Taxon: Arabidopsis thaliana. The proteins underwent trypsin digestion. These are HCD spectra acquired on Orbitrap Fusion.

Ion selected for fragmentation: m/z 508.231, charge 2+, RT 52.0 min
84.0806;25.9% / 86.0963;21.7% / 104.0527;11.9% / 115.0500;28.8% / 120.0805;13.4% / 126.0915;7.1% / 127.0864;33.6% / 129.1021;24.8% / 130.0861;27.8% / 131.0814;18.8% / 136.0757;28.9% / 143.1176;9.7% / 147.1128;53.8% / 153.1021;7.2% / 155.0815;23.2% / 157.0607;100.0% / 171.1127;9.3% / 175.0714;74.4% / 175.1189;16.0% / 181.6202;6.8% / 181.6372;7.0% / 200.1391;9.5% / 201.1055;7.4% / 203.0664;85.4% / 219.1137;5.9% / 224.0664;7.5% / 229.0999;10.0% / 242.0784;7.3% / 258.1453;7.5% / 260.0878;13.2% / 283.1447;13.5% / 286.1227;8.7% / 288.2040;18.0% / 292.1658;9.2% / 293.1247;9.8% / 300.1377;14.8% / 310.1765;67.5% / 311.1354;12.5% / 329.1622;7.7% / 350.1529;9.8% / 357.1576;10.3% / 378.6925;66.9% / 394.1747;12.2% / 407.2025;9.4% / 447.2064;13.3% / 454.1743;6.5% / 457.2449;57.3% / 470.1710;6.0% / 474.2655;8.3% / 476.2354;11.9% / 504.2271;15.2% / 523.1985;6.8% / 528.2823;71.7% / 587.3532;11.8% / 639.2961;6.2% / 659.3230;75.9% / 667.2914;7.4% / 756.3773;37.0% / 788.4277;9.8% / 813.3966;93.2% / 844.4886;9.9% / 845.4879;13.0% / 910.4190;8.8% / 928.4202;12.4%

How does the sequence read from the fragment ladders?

The precursor sits at m/z 508.231 with charge 2+, so the neutral mass is 1014.447 Da.

y ladder as read from the C-terminus, with water plus a proton (19.018) as the base:
y1 147.1128: +128.0950 = K
y2 310.1765: +163.0637 = Y
y3 457.2449: +147.0684 = F
y4 528.2823: +71.0374 = A
y5 659.3230: +131.0407 = M
y6 756.3773: +97.0543 = P
y7 813.3966: +57.0193 = G
y8 928.4202: +115.0236 = D
Last y ion to whole peptide (MH+): 87.03 = S

b ladder from the N-terminus, baseline proton = 1.007:
b2 203.0664: +202.0591 = tentatively A + M, or C + V, or D + S, order unknown
b3 260.0878: +57.0214 = G

Calculated mass 1014.448 Da; matched peptide SDGPMAFYK.

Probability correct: 0.99
Peaks accounted for: y7 = 813.40, b2 = 203.07, y5 = 659.32, a2 = 175.07, y4 = 528.28, y2 = 310.18, y6^2 = 378.69, y3 = 457.24, y1 = 147.11, y6 = 756.38, internal-GP-CO = 127.09, imm Y = 136.08, y1-NH3 = 130.09, imm K-NH3 = 84.08, y1-H2O = 129.10, internal-GP = 155.08, internal-PMA = 300.14, imm F = 120.08, internal-PMAF = 447.21, b3 = 260.09, y8 = 928.42, imm M = 104.05, internal-GPMA = 357.16, internal-PM = 229.10, internal-MAF = 350.15, y7^2 = 407.20, y2-H2O = 292.17, y8-H2O = 910.42, internal-GPM = 286.12, internal-PM-CO = 201.11, b3-H2O = 242.08, b5-H2O = 470.17, internal-AF = 219.11